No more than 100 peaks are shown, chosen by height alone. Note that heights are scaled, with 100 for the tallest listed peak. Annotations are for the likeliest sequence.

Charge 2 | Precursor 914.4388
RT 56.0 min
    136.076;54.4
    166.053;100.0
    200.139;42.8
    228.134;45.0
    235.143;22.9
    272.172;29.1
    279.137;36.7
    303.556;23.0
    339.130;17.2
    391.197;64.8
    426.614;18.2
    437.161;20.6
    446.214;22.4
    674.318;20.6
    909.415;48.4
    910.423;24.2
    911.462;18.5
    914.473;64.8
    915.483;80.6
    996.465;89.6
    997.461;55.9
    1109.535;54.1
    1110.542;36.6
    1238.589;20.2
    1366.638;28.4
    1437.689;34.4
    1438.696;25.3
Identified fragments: 272.172 y(2)+; 446.214 y(3)+; 909.415 y(8)+; 996.465 y(9)+; 1109.535 y(10)+; 1366.638 y(12)+; 1437.689 y(13)+; 228.134 b(2)+; 391.197 b(3)+; 200.139 a(2)+; 136.076 imm Y; 910.423 y(8)+ isotope; 997.461 y(9)+ isotope; 1110.542 y(10)+ isotope; 1438.696 y(13)+ isotope
Candidate sequences:
- NLYAEQLSGSAFTC[Propionamide]PR - very high
Mods: propionamide on C14
Chemical formula: C79H122N22O26S
Theoretical neutral mass: 1826.8621 Da
Precursor mass error: +0.5 ppm
Share of listed intensity explained: 60%
Backbone bonds with an ion: 8 of 15
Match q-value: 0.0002
Organism: Bos taurus
Specificity: one end was not made by the enzyme
Residues whose order the peaks leave open: N1-L2, E5-Q6, G9-T13, P15-R16

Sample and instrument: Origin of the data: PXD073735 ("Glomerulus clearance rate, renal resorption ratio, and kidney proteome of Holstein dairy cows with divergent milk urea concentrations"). The sample was taken from Bos taurus. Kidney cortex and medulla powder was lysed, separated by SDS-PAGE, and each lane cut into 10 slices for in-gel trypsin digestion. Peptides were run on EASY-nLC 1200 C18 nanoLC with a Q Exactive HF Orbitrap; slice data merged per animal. Recorded for this sample: strain: German Holstein; material: kidney cortex and medulla; medium: total mixed ration, 15% crude protein. The digest was prepared with trypsin. Instrument of acquisition: Q Exactive HF.